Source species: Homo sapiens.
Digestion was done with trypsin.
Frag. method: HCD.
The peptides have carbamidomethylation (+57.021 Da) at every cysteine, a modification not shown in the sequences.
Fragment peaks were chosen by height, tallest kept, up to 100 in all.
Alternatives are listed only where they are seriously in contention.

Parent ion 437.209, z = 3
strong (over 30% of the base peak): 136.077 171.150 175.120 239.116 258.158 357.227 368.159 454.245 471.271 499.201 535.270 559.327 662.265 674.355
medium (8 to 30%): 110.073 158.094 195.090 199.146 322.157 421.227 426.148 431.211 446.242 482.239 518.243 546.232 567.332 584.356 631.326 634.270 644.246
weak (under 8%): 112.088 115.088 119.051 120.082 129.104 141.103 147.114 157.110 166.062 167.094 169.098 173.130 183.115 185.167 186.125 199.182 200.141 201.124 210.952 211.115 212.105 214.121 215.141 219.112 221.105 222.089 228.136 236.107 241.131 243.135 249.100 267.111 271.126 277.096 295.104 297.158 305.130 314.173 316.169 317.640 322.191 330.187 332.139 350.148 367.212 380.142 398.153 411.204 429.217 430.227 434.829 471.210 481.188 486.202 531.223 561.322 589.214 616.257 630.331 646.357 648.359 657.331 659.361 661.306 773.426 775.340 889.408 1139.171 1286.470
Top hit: THEMYLNVM[+15.9949]R
Estimated probability: 99%
Not ruled out: n/a
Modified residues: oxidation on M9; Molecular formula: C55H88N16O17S2; Theoretical neutral mass: 1308.5955 Da; Explained intensity: 55%; Bonds covered: 8 of 9; Protein's organism: Homo sapiens; Order taken from the database: T1-H2
What each peak is:
| m/z | ion |
|---|---|
| 110.07 | Imm-H |
| 112.09 | Imm-R-NH3 |
| 136.08 | Imm-Y |
| 157.11 | y(1)-H2O |
| 158.09 | y(1)-NH3 |
| 175.12 | y(1) |
| 211.12 | y(3)^2 |
| 221.11 | b(2)-H2O |
| 239.12 | b(2) |
| 258.16 | y(2)-CH4SO |
| 305.13 | y(2)-NH3 |
| 316.17 | y(5)-NH3^2 |
| 322.16 | y(2) |
| 350.15 | b(3)-H2O |
| 357.23 | y(3)-CH4SO |
| 368.16 | b(3) |
| 380.14 | HEM-H2O internal |
| 398.15 | HEM internal |
| 421.23 | y(3) |
| 471.27 | y(4)-CH4SO |
| 481.19 | b(4)-H2O |
| 499.20 | b(4) |
| 518.24 | y(4)-NH3 |
| 535.27 | y(4) |
| 584.36 | y(5)-CH4SO |
| 631.33 | y(5)-NH3 |
| 634.27 | a(5) |
| 648.36 | y(5) |
| 662.27 | b(5) |